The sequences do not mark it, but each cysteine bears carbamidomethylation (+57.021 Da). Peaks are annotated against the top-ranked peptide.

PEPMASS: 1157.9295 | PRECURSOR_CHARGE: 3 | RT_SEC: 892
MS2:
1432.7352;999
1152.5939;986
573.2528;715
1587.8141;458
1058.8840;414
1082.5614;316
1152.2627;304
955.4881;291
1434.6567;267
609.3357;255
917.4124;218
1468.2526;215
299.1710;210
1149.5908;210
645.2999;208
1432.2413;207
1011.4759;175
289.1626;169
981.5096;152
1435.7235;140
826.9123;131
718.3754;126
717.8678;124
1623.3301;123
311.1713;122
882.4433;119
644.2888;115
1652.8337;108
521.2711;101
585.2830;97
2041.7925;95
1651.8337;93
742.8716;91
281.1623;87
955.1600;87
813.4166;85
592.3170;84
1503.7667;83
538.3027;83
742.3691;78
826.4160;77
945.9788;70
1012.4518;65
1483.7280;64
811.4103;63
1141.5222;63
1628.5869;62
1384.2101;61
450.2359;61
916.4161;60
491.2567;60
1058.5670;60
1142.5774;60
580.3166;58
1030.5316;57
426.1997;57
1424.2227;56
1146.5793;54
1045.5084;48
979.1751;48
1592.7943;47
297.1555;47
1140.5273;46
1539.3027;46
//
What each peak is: 289.16 = y2 +NR; 917.41 = y10; 1045.51 = y11 +K; 1483.73 = y16; 742.37 = y16++; 1651.83 = y18 +PA; 826.42 = y18++; 945.98 = y21++ +PAA; 981.51 = y22++ +A; 1142.58 = y25++ +PQP; 1432.24 = y30++; 299.17 = b3 +QVA; 538.30 = b6 +PAA; 609.34 = b7 +A; 644.29 = y7-H2O; 585.28 = y13-H2O++; 281.16 = b3-H2O; 450.24 = b5-NH3; 521.27 = b6-NH3; 592.32 = b7-NH3; 1152.26 = precursor-NH3+++; 297.16 = internal QPA; 311.17 = internal APAA; 742.87 = y16++ isotope; 826.91 = y18++ isotope; 1152.59 = precursor-NH3+++ isotope; 1652.83 = y18 isotope
Possible sequences:
- QVAPAAAPPEQKPQPAPAAPAPQAAAKPASSGGGDNR 0.90
Modifications: none; Molecular formula: C149H239N47O49; Calculated mass: 3470.7655 Da; Error: +0.3 ppm; Explained intensity: 40%; Source protein: Acetyltransferase component of pyruvate dehydrogenase complex (pdhC, Q1D8Y6); Location: 88-124; Organism: Myxococcus xanthus; Neutral mass: 3470.767 Da

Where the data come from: Organism of origin: Myxococcus xanthus DK 1622. Experimental condition: strain: DK1622 background; material: cells. The peptides result from digestion with trypsin. Setup: Orbitrap Exploris 480, HCD.